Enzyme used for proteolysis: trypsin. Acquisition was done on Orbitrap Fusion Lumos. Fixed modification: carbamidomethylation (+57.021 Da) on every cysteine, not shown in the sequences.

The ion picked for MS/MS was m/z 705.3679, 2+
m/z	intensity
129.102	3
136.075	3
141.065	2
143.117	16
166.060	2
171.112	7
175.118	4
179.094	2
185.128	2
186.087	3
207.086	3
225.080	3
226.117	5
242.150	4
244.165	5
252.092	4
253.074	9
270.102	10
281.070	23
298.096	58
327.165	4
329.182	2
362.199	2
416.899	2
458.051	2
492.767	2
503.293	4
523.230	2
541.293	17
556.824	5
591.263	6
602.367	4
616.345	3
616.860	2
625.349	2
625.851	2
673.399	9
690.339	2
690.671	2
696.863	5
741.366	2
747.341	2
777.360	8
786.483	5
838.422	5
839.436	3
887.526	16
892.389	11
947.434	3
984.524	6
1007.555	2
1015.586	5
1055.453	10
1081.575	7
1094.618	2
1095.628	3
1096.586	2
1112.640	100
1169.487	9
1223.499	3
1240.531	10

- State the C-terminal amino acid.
  The residue is arginine (R).

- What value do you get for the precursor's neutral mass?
  Neutral mass = 2 × (m/z − 1.00728) = 1408.721 Da.

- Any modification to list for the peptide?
  No, nothing to report.

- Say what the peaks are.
  - 175.118: y(1)
- 185.128: internal IA
- 226.117: internal PQ
- 270.102: a(2)
- 298.096: b(2)
- 327.165: internal PQT
- 329.182: internal VQT
- 503.293: y(4)
- 556.824: y(10)(2+)
- 602.367: y(5)
- 616.345: y(11)-H2O(2+)
- 625.349: y(11)(2+)
- 625.851: y(11)(2+)+i
- 673.399: y(6)
- 786.483: y(7)
- 887.526: y(8)
- 1015.586: y(9)
- 1112.640: y(10)

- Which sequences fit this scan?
  CHPQTIAVVQTR [99%]
Probable co-eluting peptide: AVANYDSVEEGEK/2 at m/z 705.82, with b(2) 171.112, b(3) 242.150, y(5) 591.263, y(7) 777.360, y(8) 892.389, y(9) 1055.453, y(10) 1169.487, y(11) 1240.531